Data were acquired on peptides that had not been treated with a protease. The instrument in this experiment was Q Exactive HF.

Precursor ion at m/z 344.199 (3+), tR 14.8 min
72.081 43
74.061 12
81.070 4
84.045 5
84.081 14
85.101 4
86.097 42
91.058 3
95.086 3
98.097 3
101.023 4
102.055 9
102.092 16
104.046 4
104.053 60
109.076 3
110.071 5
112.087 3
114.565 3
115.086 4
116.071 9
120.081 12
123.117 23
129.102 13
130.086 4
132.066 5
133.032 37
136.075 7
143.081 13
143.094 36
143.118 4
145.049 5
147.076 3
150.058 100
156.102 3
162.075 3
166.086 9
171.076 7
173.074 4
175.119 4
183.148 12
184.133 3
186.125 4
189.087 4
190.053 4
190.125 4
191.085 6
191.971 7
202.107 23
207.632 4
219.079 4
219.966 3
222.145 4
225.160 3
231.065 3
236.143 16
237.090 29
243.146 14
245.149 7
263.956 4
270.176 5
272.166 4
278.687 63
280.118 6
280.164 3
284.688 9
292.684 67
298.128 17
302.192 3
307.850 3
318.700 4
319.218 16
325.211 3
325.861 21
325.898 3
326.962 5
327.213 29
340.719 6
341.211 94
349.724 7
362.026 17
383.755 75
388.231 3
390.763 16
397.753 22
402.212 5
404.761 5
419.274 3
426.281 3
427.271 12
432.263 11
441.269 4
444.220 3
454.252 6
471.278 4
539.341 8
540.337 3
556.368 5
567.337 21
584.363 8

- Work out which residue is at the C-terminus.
  Methionine, i.e. M.

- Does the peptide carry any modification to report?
  Modifications to report: none.

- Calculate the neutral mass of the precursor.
  Subtract 1.00728 from the m/z and multiply the result by 3: 1029.575 Da.

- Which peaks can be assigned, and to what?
  150.058 = y1+; 237.090 = y2+; 207.632 = b3++; 471.278 = b4+; 236.143 = b4++; 584.363 = b5+; 292.684 = b5++; 341.211 = b6++; 397.753 = b7++; 441.269 = b8++; 219.079 = y2-H2O+; 454.252 = b4-NH3+; 567.337 = b5-NH3+; 432.263 = b8-H2O++; 556.368 = a5+; 74.061 = T immonium; 86.097 = L/I immonium; 104.053 = M immonium; 112.087 = R-NH3 immonium

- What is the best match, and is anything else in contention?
  RRTGIPISM - near certain

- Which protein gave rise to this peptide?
  F-box only protein 21 (FBXO21, O94952), residues 296 to 304.

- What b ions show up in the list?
  b3, b4, b5, b6, b7 and b8.

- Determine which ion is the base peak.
  m/z 150.058 represents y1+, namely the last residue (M), charge 1+.